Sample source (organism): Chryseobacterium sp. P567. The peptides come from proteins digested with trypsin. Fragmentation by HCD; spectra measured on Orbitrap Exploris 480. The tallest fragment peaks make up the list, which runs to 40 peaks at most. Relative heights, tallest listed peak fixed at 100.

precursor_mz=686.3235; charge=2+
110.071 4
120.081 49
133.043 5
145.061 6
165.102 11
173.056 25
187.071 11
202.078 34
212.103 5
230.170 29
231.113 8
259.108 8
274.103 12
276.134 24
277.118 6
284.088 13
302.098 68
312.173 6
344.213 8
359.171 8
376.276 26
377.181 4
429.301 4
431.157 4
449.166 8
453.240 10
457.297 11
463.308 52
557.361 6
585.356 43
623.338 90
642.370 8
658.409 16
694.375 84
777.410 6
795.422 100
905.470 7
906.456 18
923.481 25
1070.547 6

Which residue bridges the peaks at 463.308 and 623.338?
A difference of 160.030 is observed; it matches cysteine (C) with carbamidomethylation, residue mass 160.031.

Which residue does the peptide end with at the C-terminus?
It is lysine (K).

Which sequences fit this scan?
DGEFQTAC(+57.02)SK(+229.16)
Confidence: firm, 99%

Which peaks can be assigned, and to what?
376.276: y1, 463.308: y2, 623.338: y3, 694.375: y4, 795.422: y5, 923.481: y6, 1070.547: y7, 173.056: b2, 302.098: b3, 449.166: b4, 777.410: y5-H2O, 905.470: y6-H2O, 906.456: y6-NH3, 453.240: y6-H2O++, 284.088: b3-H2O, 431.157: b4-H2O, 145.061: a2, 274.103: a3, 187.071: internal GE, 259.108: internal EF-H2O, 276.134: internal FQ, 277.118: internal EF, 359.171: internal FQT-H2O, 377.181: internal FQT, 120.081: imm(F), 133.043: imm(C(cam)), 230.170: intact tag

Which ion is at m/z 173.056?
The peak at m/z 173.056 is b2: the first 2 residues (DG), charge 1+.

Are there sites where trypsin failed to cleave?
None were missed.